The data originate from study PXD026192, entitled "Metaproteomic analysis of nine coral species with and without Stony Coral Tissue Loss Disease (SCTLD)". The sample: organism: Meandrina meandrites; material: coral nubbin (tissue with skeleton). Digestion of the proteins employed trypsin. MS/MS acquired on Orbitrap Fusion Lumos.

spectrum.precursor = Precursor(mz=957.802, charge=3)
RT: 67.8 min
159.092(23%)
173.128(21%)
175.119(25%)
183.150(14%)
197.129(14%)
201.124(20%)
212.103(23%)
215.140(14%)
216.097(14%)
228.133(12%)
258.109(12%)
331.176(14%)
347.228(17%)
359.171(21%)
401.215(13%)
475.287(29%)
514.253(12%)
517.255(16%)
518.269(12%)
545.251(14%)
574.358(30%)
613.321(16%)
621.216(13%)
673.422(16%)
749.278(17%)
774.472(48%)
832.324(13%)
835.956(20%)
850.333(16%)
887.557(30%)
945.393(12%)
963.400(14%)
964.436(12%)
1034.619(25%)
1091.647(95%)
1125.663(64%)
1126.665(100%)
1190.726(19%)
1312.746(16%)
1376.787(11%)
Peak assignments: 173.128: TV-28 internal, 197.129: TI-18 internal, 201.124: TV internal, 215.140: TI internal, 216.097: QS internal, 228.133: VQ internal, 258.109: EQ internal, 347.228: y3, 475.287: y4, 574.358: y5, 621.216: b5, 673.422: y6, 749.278: b6, 774.472: y7, 832.324: b7-18, 850.333: b7, 887.557: y8, 945.393: b8-18, 963.400: b8, 1034.619: y9, 1091.647: y10, 1190.726: y11, 1376.787: y13
Best candidate: TDM(ox)EQQTIEGASTSDAVGFITVVQSLK (prob. 99%)
Modifications: oxidation on M3 | Molecular formula: C121H199N31O47S | Monoisotopic mass: 2870.3855 Da | Intensity explained: 55% | Bonds covered: 14 of 26 | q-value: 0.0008 | Order not fixed by the main ion series: T1-Q5, E9-S14, D15-A16, S25-K27